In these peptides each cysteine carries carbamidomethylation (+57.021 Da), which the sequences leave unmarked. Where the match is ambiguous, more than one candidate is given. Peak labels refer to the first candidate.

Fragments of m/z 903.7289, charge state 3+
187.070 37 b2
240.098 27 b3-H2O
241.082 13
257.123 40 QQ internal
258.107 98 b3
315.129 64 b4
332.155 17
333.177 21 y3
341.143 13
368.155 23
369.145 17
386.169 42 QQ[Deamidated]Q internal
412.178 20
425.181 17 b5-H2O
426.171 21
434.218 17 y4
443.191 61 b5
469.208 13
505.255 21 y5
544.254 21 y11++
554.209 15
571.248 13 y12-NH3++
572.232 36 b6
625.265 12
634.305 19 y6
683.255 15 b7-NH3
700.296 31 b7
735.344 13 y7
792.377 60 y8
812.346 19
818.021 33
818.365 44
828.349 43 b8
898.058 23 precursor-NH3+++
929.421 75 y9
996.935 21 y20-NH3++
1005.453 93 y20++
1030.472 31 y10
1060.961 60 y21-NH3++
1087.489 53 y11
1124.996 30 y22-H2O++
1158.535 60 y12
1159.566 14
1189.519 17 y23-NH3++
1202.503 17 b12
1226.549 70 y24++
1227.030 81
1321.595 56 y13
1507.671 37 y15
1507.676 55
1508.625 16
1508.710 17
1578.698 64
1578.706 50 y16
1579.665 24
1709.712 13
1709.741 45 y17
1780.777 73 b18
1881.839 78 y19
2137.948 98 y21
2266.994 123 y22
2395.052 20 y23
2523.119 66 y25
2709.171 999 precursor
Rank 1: DAAGQQ[Deamidated]QQTAMAGEYAGTHGTEATGEK (55%); DAAGQQQ[Deamidated]QTAMAGEYAGTHGTEATGEK (45%)
These differ only in where the modification sits.
Measured neutral mass: 2708.165 Da

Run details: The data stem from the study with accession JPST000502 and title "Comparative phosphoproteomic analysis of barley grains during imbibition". The sample: organism: Hordeum vulgare; strain: Golden Promise; material: embryo; extract: phosphopeptide enrichment (HAMMOC, titania). Protease used: trypsin. The data come from TripleTOF 5600.